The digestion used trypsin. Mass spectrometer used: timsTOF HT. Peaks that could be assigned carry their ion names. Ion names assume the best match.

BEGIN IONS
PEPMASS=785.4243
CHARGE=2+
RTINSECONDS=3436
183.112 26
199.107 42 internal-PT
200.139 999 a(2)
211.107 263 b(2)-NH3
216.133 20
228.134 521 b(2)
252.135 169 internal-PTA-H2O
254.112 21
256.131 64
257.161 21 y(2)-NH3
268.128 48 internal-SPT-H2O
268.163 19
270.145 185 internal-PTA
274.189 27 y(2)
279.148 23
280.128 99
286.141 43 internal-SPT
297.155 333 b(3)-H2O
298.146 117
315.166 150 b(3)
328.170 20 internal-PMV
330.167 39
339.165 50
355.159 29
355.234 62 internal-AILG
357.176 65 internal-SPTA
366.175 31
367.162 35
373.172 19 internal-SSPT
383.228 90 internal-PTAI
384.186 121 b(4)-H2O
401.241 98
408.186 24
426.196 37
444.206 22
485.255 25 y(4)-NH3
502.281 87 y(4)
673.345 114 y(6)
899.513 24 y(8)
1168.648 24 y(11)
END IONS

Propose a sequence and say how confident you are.
NLSSPTAILGNPMVR
Confidence in the match: 99%